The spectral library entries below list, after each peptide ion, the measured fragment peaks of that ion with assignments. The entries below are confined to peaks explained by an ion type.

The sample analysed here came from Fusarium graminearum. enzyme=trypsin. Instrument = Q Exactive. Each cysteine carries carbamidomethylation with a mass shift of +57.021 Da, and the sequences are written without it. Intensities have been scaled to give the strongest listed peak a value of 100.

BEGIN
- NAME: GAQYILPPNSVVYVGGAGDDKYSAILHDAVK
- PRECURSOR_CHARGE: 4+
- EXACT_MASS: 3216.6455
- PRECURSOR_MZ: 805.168
| peak_mz | relative abundance (%) | Annotation |
| :-: | :-: | :-: |
| 249.160 | 7.2 | int(YI-CO) |
| 257.125 | 21.2 | b3 |
| 277.155 | 6.7 | int(YI) |
| 309.156 | 4.5 | int(PPN) |
| 317.217 | 5.1 | y3 |
| 392.194 | 6.7 | a4 |
| 405.213 | 4.6 | int(QYI) |
| 420.188 | 16.5 | b4 |
| 432.245 | 6.1 | y4 |
| 495.260 | 6.8 | int(PPNSV) |
| 516.255 | 3.9 | b5-NH3 |
| 533.272 | 15.0 | b5 |
| 569.307 | 9.1 | y5 |
| 594.325 | 11.5 | int(PPNSVV) |
| 622.856 | 4.7 | y11++ |
| 646.356 | 8.0 | b6 |
| 680.368 | 5.0 | y12++ |
| 682.394 | 9.5 | y6 |
| 757.387 | 8.7 | y14-H2O++ |
| 795.470 | 4.6 | y7 |
| 825.756 | 4.3 | y24+++ |
| 830.428 | 5.7 | y16++ |
| 858.108 | 44.1 | y25+++ |
| 858.442 | 100.0 | y25+++ iso1 |
| 866.511 | 5.8 | y8 |
| 908.472 | 8.4 | y18++ |
| 953.539 | 13.6 | y9 |
| 989.996 | 12.1 | y19++ |
| 1039.538 | 8.9 | y20++ |
| 1040.032 | 13.6 | y20++ iso1 |
| 1116.599 | 11.4 | y10 |
| 1133.080 | 4.2 | b22++ |
| 1229.621 | 4.8 | y24-NH3++ |
| 1238.147 | 13.9 | y24++ |
| 1286.674 | 7.0 | y25++ |
| 1716.841 | 4.9 | y17 |
END
How sure: 99%

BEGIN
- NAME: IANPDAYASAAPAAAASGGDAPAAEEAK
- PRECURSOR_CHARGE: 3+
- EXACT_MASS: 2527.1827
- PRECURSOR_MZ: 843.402
| peak_mz | relative abundance (%) | Annotation |
| :-: | :-: | :-: |
| 185.128 | 16.2 | b2 |
| 212.104 | 6.6 | int(NP) |
| 218.151 | 10.5 | y2 |
| 240.135 | 66.5 | int(AAP) |
| 284.124 | 12.3 | int(PDA) |
| 299.172 | 14.4 | b3 |
| 311.171 | 32.2 | int(AAPA) |
| 329.182 | 9.4 | y3-H2O |
| 347.195 | 12.8 | y3 |
| 369.178 | 10.7 | int(PAAE) |
| 382.208 | 16.6 | int(PAAAA) |
| 469.243 | 8.6 | int(PAAAAS) |
| 476.236 | 14.1 | y4 |
| 498.220 | 14.1 | int(PAAEE) |
| 511.254 | 6.3 | b5 |
| 518.223 | 8.2 | int(PDAYA) |
| 547.274 | 14.6 | y5 |
| 565.260 | 11.4 | b6-NH3 |
| 569.257 | 15.5 | int(PAAEEA) |
| 582.291 | 16.7 | b6 |
| 715.364 | 100.0 | y7 |
| 745.349 | 14.1 | b7 |
| 786.401 | 47.9 | y8 |
| 816.388 | 13.5 | b8 |
| 901.430 | 14.2 | y9 |
| 903.421 | 7.4 | b9 |
| 958.446 | 49.1 | y10 |
| 974.464 | 15.2 | b10 |
| 1015.472 | 73.7 | y11 |
| 1027.474 | 9.5 | b11-H2O |
| 1028.470 | 12.8 | b11-NH3 |
| 1045.499 | 55.7 | b11 |
| 1102.504 | 70.7 | y12 |
| 1173.535 | 36.0 | y13 |
| 1244.571 | 13.5 | y14 |
END
How sure: 99%

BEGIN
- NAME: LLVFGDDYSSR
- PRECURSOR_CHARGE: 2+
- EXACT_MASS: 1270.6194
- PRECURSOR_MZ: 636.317
| peak_mz | relative abundance (%) | Annotation |
| :-: | :-: | :-: |
| 120.081 | 40.1 | imm F |
| 136.076 | 19.5 | imm Y |
| 158.093 | 4.8 | y1-NH3 |
| 175.120 | 15.7 | y1 |
| 185.165 | 7.1 | int(LV-CO) |
| 199.181 | 76.4 | a2 |
| 205.099 | 3.1 | int(FG) |
| 213.160 | 3.8 | int(LV) |
| 219.150 | 17.2 | int(VF-CO) |
| 227.176 | 100.0 | b2 |
| 247.145 | 5.4 | int(VF) |
| 326.246 | 9.9 | b3 |
| 435.150 | 4.4 | int(FGDD) |
| 473.702 | 4.7 | y8++ |
| 512.250 | 24.5 | y4 |
| 627.276 | 32.4 | y5 |
| 742.300 | 22.6 | y6 |
| 799.324 | 57.9 | y7 |
| 946.394 | 66.0 | y8 |
| 1045.464 | 40.5 | y9 |
| 1158.543 | 4.0 | y10 |
END
How sure: 99%

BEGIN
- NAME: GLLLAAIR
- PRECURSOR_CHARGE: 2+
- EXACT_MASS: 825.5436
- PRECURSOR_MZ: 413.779
| peak_mz | relative abundance (%) | Annotation |
| :-: | :-: | :-: |
| 86.097 | 100.0 | imm L/I |
| 143.118 | 45.3 | a2 |
| 157.134 | 1.8 | int(LA-CO) |
| 158.093 | 2.2 | y1-NH3 |
| 171.113 | 23.3 | b2 |
| 175.120 | 14.6 | y1 |
| 185.129 | 3.4 | int(LA) |
| 199.181 | 14.5 | int(LL-CO) |
| 227.176 | 5.7 | int(LL) |
| 256.166 | 3.9 | int(LAA) |
| 271.177 | 5.6 | y2-NH3 |
| 284.198 | 14.2 | b3 |
| 288.204 | 2.5 | y2 |
| 298.214 | 1.5 | int(LLA) |
| 342.214 | 2.6 | y3-NH3 |
| 359.241 | 10.2 | y3 |
| 404.774 | 2.2 | precursor-H2O++ |
| 430.279 | 51.5 | y4 |
| 526.336 | 1.3 | y5-NH3 |
| 543.363 | 39.8 | y5 |
| 656.448 | 15.3 | y6 |
END
How sure: 99%

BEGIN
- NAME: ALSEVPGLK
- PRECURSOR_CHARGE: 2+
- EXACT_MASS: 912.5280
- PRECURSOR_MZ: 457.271
| peak_mz | relative abundance (%) | Annotation |
| :-: | :-: | :-: |
| 70.066 | 8.1 | imm P |
| 72.082 | 15.5 | imm V |
| 84.082 | 4.0 | imm K-NH3 |
| 86.097 | 90.3 | imm L/I |
| 102.056 | 1.0 | imm E |
| 127.087 | 1.7 | int(PG-CO) |
| 129.103 | 5.6 | y1-H2O |
| 130.086 | 2.4 | y1-NH3 |
| 147.113 | 6.9 | y1 |
| 155.082 | 7.2 | int(PG) |
| 157.134 | 100.0 | a2 |
| 173.129 | 2.0 | int(LS-CO) |
| 183.113 | 1.0 | int(LS-H2O) |
| 185.129 | 24.4 | b2 |
| 189.087 | 3.8 | int(SE-CO) |
| 197.129 | 1.1 | int(VP) |
| 199.072 | 1.4 | int(SE-H2O) |
| 201.123 | 2.4 | int(LS) |
| 217.083 | 11.4 | int(SE) |
| 254.150 | 2.0 | b3-H2O |
| 260.197 | 4.6 | y2 |
| 268.166 | 9.6 | int(PGL) |
| 272.161 | 1.7 | b3 |
| 316.151 | 4.2 | int(SEV) |
| 317.219 | 4.3 | y3 |
| 383.193 | 2.3 | b4-H2O |
| 396.262 | 2.9 | y4-H2O |
| 412.750 | 1.6 | y8-H2O++ |
| 414.272 | 82.8 | y4 |
| 513.341 | 15.0 | y5 |
| 624.372 | 1.1 | y6-H2O |
| 642.383 | 4.8 | y6 |
| 711.401 | 1.5 | y7-H2O |
| 729.416 | 33.5 | y7 |
END
How sure: 99%